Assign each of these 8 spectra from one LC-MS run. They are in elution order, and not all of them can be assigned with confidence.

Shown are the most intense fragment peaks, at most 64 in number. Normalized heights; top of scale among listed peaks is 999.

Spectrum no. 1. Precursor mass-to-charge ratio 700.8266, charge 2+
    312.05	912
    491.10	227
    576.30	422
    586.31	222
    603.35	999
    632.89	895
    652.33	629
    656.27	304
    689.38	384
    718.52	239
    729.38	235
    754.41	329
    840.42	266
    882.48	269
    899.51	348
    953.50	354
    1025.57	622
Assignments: 576.30 y6+, 689.38 y7+, 899.51 y9+, 1025.57 y11-H3PO4+
Peptide: NYGS(+79.97)PLISGSTPK, strong, 90%
Monoisotopic mass: 1399.6385 Da
Species: Homo sapiens

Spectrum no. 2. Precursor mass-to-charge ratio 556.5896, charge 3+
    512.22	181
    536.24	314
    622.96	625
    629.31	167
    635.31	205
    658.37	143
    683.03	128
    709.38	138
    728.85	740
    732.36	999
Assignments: 536.24 y4+, 629.31 b5-H2O+, 635.31 y5+, 709.38 b6-H3PO4+, 728.85 y12-H3PO4++, 732.36 y6+
Peptide: LPRLS(+79.97)C(+57.02)EPVMEEK, strong, 90%
Monoisotopic mass: 1666.7460 Da
Species: Homo sapiens

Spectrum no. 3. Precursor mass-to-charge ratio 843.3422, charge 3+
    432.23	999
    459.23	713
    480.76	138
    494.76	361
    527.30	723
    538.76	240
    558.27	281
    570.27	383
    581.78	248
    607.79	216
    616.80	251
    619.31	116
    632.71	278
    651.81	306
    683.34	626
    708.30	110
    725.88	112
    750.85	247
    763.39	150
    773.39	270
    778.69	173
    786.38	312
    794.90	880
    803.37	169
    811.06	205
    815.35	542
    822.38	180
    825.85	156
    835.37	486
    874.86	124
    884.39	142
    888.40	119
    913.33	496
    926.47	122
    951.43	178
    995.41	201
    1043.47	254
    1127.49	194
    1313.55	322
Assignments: 432.23 y4+, 459.23 b8++, 494.76 b9++, 558.27 y6-H3PO4+, 570.27 b5+, 581.78 b11++, 651.81 b13-H2O++, 683.34 b6+, 815.35 y8-H3PO4+, 913.33 y8+
Peptide: DGLHFLPHASSSAQS(+79.97)PC(+57.02)GS(+79.97)PGMK, moderate, 80%; alternatively DGLHFLPHASSS(+79.97)AQSPC(+57.02)GS(+79.97)PGMK, very weak, 5%; alternatively anything else, very weak, 15%
Species: Homo sapiens

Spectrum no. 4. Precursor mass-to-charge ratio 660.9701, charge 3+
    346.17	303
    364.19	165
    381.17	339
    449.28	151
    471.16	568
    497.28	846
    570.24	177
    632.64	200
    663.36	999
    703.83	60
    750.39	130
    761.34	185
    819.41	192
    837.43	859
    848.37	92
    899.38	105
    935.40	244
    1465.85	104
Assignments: 364.19 b3+, 381.17 y6++, 497.28 y4+, 663.36 y6-H3PO4+, 703.83 y13-H3PO4++, 750.39 y7-H3PO4+, 761.34 y6+, 837.43 y8-H3PO4+, 848.37 y7+, 935.40 y8+
Peptide: ISYIPDEEVSSPS(+79.97)PPQR, strong, 90%
Monoisotopic mass: 1979.8878 Da
Species: Homo sapiens

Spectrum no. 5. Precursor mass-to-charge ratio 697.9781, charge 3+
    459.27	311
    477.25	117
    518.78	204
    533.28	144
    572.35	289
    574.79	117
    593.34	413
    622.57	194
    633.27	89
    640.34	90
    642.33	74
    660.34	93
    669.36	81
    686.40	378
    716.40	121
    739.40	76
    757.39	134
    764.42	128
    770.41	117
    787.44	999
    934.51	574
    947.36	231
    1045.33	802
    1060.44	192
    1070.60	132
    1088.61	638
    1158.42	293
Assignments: 459.27 y4+, 572.35 y5+, 660.34 y12-NH3++, 669.36 y6-NH3+, 686.40 y6+, 770.41 y7-NH3+, 787.44 y7+, 934.51 y8+, 947.36 b9-H3PO4+, 1045.33 b9+, 1060.44 b10-H3PO4+, 1158.42 b10+
Peptide: KDS(+79.97)DTESSDLFTNLNLGR, very weak, 30%; alternatively KDSDTES(+79.97)SDLFTNLNLGR, very weak, 30%; alternatively KDSDT(+79.97)ESSDLFTNLNLGR, very weak, 20%; alternatively KDSDTESS(+79.97)DLFTNLNLGR, very weak, 5%
Species: Homo sapiens

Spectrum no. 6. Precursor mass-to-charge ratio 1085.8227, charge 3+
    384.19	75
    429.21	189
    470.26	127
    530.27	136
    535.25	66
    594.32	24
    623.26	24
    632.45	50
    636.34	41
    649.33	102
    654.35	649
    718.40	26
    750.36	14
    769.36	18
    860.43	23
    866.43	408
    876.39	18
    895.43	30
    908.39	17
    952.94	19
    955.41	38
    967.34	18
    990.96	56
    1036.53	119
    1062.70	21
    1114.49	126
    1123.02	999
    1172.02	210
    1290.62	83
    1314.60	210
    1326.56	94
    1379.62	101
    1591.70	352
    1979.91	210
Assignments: 429.21 b4+, 470.26 y4+, 530.27 b5+, 535.25 internal PPAPGD, 636.34 y6-H2O+, 654.35 y6+, 769.36 y7+, 866.43 y8+, 895.43 b10-H2O+, 1036.53 y10+, 1114.49 y22-H2O++, 1123.02 y23-H3PO4++, 1172.02 y23++, 1290.62 y13-H3PO4+, 1314.60 y28-H3PO4++, 1979.91 y20-H3PO4+
Peptide: (+42.01)-AALMTPGTGAPPAPGDFSGEGS(+79.97)QGLPDPSPEPK, moderate, 70%; alternatively (+42.01)-AALMTPGTGAPPAPGDFS(+79.97)GEGSQGLPDPSPEPK, very weak, 20%
Species: Homo sapiens

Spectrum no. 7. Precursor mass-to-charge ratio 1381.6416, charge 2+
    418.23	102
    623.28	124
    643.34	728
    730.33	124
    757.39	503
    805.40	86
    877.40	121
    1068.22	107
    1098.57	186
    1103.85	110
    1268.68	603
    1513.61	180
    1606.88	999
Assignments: 418.23 y4+, 643.34 y6+, 730.33 b9-H3PO4+, 757.39 y7+, 877.40 b10-H3PO4+, 1098.57 y10+, 1268.68 y12+, 1606.88 y15+
Peptide: S(+79.97)SGTASSVAFT(+79.97)PLQGLEIVNPQAAEK, very weak, 20%; alternatively SSGTAS(+79.97)SVAFT(+79.97)PLQGLEIVNPQAAEK, very weak, 20%; alternatively SS(+79.97)GTASSVAFT(+79.97)PLQGLEIVNPQAAEK, very weak, 20%; alternatively SSGTASS(+79.97)VAFT(+79.97)PLQGLEIVNPQAAEK, very weak, 15%; alternatively anything else, very weak, 25%

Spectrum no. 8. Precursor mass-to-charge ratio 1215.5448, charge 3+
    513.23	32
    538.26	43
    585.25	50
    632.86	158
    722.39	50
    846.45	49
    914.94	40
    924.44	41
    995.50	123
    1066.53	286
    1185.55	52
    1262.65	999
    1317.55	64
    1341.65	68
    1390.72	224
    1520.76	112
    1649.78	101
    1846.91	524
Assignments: nothing assigned
Peptide: unassigned

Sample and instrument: The specimen is from Homo sapiens. Sample conditions: strain: MV4-11; material: acute myeloid leukaemia cell line cells; health: acute myeloid leukaemia; treatment: cytarabine; dose: 2 µM; time: 2 h; extract: phosphopeptide enrichment (TiO2). Digestion protease: trypsin. The instrument was Q Exactive.